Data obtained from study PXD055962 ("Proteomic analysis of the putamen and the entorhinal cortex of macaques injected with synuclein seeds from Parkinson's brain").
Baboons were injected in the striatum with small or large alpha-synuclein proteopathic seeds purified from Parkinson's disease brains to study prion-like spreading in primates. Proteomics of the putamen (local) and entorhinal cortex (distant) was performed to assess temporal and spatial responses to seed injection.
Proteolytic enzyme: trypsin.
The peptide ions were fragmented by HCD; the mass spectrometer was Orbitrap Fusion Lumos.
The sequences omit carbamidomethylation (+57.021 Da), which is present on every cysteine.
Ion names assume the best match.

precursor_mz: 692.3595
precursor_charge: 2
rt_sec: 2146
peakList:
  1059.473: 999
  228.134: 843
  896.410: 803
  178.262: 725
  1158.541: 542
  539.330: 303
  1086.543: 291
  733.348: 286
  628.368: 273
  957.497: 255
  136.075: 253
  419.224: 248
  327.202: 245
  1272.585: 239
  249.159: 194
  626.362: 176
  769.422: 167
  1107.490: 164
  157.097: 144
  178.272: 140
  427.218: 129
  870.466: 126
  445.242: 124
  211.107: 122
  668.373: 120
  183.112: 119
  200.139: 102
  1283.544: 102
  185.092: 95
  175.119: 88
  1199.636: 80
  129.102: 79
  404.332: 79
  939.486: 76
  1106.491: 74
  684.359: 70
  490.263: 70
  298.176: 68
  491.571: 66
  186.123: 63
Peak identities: 175.12 is y1 +R, 539.33 is y5, 668.37 is y6 +E, 769.42 is y7 +T, 870.47 is y8 +T, 957.50 is y9 +S, 1086.54 is y10 +E, 1199.64 is y11 +I, 185.09 is b2 +SP, 298.18 is b3 +I, 427.22 is b4 +E, 939.49 is y9-H2O, 157.10 is a2
Assignment: SPIESTTEPPAVR
Certainty: 99%
Molecular formula: C59H98N16O22
Precursor error: +0.2 ppm
Precursor neutral mass: 1382.704 Da